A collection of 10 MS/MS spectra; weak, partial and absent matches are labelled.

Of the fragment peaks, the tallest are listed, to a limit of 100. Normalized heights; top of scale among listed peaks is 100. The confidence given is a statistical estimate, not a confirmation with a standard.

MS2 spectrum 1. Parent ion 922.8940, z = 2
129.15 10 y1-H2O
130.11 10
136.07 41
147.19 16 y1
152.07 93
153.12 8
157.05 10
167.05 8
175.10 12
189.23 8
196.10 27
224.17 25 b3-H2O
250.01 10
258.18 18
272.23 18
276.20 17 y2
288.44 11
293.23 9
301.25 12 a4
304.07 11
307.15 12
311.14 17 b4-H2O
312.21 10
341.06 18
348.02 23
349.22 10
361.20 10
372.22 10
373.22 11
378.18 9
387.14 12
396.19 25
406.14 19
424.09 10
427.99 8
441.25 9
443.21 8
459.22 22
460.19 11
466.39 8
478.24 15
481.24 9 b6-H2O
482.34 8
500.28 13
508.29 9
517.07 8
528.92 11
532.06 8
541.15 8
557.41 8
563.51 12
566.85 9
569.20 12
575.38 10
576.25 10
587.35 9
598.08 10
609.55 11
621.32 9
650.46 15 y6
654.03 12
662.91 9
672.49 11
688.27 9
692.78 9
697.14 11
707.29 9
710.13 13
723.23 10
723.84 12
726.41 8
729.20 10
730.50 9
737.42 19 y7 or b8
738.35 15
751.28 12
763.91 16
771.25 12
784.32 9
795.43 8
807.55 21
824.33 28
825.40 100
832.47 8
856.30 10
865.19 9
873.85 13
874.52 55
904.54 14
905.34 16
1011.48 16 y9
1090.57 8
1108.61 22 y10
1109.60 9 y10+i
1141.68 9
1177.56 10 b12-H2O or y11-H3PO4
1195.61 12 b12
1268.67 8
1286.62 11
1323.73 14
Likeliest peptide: GSPSLGAS(+79.97)PHHSSTGEEK
Posterior probability: 40%
Close rivals: GS(+79.97)PSLGASPHHSSTGEEK, 30%; GSPS(+79.97)LGASPHHSSTGEEK, 25%

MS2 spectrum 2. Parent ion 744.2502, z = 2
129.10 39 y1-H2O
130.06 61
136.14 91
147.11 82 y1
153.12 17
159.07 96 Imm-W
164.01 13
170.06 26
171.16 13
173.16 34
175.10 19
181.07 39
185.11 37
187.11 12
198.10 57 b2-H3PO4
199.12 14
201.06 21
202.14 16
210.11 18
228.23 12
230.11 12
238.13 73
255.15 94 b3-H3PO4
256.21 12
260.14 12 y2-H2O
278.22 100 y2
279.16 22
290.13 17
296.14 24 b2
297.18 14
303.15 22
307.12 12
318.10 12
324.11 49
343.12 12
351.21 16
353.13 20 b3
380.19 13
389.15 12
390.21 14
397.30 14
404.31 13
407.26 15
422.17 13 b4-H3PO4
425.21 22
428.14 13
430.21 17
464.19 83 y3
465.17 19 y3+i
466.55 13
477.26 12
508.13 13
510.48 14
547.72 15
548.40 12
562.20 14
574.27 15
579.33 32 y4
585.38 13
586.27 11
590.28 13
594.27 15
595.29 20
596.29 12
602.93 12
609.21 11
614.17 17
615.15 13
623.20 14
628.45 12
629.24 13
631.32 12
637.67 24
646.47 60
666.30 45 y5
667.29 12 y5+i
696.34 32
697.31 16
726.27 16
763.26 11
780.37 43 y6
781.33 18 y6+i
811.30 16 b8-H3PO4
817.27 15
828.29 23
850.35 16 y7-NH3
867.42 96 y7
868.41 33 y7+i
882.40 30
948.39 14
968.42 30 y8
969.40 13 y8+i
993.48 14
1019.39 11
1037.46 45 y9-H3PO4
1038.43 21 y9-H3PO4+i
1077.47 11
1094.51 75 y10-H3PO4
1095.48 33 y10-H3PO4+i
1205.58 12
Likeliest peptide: S(+79.97)QGS(+79.97)TSNSDWMK
Posterior probability: 90%
Close rivals: S(+79.97)QGST(+79.97)SNSDWMK, 5%
Monoisotopic mass: 1486.4837 Da | Mass error: +1.4 ppm | Order not shown by the fragments: S1-Q2

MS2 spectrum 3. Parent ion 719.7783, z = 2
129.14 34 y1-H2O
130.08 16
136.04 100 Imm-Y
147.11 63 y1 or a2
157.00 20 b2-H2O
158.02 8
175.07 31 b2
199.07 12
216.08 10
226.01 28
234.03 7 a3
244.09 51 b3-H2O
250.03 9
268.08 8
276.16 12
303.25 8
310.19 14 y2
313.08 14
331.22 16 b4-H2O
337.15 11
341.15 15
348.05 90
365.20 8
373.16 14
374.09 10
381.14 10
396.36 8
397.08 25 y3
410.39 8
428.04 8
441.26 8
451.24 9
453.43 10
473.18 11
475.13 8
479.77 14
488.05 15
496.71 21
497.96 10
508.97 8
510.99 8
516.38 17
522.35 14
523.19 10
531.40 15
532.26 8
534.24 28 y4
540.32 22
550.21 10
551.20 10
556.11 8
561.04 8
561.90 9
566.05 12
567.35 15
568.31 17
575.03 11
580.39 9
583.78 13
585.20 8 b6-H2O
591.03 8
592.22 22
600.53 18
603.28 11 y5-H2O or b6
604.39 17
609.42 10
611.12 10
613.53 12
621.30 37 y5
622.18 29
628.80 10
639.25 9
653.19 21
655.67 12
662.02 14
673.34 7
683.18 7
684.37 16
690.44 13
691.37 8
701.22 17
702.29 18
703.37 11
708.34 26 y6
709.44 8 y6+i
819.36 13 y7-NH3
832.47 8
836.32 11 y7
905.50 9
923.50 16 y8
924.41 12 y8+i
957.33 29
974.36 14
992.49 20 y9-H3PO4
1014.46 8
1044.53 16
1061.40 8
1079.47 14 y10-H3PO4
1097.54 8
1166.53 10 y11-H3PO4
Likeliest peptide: SSSSS(+79.97)SQSSHSYK
Posterior probability: 75%
Close rivals: SSS(+79.97)SSSQSSHSYK, 10%; SSSS(+79.97)SSQSSHSYK, 5%; SSSSSS(+79.97)QSSHSYK, 5%

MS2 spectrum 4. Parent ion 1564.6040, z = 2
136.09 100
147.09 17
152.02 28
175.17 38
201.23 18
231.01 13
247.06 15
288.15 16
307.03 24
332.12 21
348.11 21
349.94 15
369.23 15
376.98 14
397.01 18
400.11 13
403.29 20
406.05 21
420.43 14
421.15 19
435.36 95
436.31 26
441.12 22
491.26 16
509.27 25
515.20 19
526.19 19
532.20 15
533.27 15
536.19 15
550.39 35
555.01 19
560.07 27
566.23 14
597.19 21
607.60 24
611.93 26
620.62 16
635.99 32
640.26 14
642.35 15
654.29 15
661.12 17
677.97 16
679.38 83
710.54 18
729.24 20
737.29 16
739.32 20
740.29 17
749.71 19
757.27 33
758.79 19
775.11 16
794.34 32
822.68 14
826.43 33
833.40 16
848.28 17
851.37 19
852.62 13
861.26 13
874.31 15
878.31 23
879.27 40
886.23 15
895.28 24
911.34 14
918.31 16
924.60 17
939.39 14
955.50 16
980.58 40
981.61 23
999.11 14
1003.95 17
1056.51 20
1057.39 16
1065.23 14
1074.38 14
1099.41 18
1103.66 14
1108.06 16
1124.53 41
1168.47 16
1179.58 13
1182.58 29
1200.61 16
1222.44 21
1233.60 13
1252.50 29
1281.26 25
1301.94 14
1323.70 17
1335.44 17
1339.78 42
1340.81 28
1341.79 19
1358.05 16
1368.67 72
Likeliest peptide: no reliable match

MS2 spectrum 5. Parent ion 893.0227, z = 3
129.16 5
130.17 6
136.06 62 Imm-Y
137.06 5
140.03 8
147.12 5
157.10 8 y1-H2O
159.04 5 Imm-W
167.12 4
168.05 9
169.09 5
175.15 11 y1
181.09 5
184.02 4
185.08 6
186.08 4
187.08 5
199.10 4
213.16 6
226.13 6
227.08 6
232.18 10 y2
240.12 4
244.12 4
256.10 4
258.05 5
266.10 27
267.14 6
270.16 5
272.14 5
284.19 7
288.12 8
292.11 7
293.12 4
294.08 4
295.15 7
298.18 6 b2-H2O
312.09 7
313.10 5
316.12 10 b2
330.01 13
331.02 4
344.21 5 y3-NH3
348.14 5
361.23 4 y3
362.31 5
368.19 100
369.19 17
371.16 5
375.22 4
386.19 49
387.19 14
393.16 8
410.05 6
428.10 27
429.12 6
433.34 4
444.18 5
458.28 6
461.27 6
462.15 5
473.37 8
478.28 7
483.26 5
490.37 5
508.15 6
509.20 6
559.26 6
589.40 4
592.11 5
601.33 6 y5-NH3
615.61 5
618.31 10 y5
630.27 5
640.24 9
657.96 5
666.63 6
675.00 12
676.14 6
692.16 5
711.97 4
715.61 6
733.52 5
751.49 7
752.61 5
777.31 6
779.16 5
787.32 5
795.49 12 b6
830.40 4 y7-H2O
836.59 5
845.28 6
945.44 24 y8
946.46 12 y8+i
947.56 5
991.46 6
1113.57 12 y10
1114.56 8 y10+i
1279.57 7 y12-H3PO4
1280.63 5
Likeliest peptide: EWYQSTIPQS(+79.97)PS(+79.97)PAPDDQEEGR
Posterior probability: 70%
Close rivals: EWYQS(+79.97)TIPQSPS(+79.97)PAPDDQEEGR, 10%; EWYQST(+79.97)IPQSPS(+79.97)PAPDDQEEGR, 10%

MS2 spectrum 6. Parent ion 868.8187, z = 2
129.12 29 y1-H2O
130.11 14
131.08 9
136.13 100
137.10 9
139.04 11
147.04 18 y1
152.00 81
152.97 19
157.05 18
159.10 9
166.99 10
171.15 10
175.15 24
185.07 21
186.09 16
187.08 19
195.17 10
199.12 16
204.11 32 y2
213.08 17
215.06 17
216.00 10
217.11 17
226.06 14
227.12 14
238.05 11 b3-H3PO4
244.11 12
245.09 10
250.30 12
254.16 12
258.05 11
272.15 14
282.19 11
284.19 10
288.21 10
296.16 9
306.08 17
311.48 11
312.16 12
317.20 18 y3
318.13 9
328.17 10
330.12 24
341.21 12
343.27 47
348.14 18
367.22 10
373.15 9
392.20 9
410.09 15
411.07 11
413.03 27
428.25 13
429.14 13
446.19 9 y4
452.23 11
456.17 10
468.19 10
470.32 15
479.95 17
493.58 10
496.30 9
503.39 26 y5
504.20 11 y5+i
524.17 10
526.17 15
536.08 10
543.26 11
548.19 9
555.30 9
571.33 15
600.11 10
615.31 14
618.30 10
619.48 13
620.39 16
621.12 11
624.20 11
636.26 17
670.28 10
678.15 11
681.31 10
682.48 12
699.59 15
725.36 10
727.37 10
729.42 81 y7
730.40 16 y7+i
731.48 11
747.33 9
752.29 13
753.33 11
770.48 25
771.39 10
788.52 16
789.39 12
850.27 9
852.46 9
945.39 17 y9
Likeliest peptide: GT(+79.97)PS(+79.97)SSDSEPEGELGK
Posterior probability: 15%
Close rivals: GT(+79.97)PSSS(+79.97)DSEPEGELGK, 15%; GT(+79.97)PSS(+79.97)SDSEPEGELGK, 15%; GTPSS(+79.97)S(+79.97)DSEPEGELGK, 10%

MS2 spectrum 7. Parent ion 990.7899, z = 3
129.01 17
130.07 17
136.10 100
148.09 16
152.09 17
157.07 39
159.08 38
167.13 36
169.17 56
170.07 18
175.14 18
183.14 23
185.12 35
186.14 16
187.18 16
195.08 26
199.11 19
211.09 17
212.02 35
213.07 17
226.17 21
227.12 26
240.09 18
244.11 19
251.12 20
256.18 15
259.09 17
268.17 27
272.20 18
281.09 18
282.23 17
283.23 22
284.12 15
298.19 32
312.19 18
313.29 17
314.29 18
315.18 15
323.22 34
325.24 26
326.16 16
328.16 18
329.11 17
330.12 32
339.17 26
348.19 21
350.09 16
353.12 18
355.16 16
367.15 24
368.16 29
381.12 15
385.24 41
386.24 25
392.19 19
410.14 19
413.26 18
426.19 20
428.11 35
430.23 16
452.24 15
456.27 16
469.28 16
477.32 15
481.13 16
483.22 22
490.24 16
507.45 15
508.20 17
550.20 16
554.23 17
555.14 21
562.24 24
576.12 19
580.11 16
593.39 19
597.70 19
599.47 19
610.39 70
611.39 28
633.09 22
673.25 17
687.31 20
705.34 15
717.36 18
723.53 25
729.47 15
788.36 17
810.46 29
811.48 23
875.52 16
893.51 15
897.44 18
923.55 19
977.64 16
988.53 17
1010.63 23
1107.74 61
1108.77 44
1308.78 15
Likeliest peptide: no confident match

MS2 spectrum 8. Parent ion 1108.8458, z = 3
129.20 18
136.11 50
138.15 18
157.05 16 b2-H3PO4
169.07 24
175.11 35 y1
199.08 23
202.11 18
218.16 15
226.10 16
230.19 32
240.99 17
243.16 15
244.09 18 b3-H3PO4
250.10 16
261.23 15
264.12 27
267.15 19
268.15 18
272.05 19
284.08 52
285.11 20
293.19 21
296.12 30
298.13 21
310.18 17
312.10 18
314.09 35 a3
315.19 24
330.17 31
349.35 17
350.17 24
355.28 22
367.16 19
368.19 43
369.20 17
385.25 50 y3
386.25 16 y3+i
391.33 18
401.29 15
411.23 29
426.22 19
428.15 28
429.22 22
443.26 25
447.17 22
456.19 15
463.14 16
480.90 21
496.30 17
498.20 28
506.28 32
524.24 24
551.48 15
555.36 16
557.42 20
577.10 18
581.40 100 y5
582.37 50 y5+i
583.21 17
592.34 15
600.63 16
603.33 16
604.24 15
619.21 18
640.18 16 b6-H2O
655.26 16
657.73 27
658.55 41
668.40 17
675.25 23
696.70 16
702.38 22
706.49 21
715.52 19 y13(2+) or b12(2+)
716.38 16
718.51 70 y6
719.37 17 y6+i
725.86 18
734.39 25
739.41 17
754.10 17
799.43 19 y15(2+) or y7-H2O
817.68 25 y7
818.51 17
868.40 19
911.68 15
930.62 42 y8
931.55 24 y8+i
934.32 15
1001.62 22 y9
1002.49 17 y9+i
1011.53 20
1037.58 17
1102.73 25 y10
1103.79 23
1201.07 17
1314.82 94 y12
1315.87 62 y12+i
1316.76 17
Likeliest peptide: SS(+79.97)SSQTLTQFDS(+79.97)NIAPADPDTAIVHPVPIR
Posterior probability: 25%
Close rivals: SS(+79.97)SSQTLT(+79.97)QFDSNIAPADPDTAIVHPVPIR, 15%; S(+79.97)SSSQTLTQFDS(+79.97)NIAPADPDTAIVHPVPIR, 10%; SS(+79.97)SSQT(+79.97)LTQFDSNIAPADPDTAIVHPVPIR, 5%

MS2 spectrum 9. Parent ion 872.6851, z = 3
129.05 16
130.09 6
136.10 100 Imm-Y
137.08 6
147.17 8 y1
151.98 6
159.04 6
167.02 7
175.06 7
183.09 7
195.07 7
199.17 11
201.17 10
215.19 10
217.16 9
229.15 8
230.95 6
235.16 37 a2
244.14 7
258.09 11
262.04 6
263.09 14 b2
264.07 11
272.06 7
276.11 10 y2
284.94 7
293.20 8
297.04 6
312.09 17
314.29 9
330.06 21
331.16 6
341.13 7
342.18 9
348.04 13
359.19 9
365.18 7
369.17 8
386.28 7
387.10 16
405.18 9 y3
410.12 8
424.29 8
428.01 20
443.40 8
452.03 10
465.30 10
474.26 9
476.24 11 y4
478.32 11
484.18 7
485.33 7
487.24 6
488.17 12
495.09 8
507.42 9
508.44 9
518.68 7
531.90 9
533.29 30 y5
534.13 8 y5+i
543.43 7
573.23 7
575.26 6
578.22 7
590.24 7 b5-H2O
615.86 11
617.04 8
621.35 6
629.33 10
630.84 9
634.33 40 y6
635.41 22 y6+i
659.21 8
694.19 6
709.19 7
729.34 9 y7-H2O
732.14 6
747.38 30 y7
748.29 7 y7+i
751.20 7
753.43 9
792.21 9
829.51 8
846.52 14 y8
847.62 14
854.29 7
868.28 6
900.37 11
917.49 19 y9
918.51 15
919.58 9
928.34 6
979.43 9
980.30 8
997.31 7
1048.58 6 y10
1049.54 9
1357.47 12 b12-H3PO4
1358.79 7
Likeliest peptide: YVEDTDGS(+79.97)S(+79.97)PEDLMAVLTGAEEK
Posterior probability: 70%
Close rivals: YVEDT(+79.97)DGSS(+79.97)PEDLMAVLTGAEEK, 25%; YVEDT(+79.97)DGS(+79.97)SPEDLMAVLTGAEEK, 5%

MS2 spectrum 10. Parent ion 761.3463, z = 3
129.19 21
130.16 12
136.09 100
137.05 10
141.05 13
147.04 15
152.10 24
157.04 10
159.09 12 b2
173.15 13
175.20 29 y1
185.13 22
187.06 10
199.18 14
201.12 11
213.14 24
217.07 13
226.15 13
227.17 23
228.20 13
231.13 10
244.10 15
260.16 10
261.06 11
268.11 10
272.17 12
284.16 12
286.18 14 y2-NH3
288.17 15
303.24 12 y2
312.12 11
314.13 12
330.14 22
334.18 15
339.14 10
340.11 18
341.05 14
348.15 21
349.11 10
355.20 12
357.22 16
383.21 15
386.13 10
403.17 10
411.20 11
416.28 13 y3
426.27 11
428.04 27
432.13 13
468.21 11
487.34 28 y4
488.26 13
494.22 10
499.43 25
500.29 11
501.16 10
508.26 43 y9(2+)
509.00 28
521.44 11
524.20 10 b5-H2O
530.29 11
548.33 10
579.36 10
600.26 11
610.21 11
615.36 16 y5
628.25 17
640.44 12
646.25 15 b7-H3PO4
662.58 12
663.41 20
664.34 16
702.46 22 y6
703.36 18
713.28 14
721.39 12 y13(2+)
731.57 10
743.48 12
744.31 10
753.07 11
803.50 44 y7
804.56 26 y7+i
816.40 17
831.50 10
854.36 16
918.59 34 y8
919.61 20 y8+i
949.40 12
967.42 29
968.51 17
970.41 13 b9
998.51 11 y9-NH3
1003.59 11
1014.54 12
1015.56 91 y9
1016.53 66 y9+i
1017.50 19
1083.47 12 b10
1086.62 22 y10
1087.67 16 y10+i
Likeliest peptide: GTDS(+79.97)TSDPELIAPDTSQALQR
Posterior probability: 45%
Close rivals: GTDST(+79.97)SDPELIAPDTSQALQR, 25%; GTDSTS(+79.97)DPELIAPDTSQALQR, 20%; GT(+79.97)DSTSDPELIAPDTSQALQR, 10%

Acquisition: The sample was obtained from Mus musculus. Analysis was carried out on Orbitrap Fusion Lumos. MS2 resolution: low (0.5 m/z tolerance).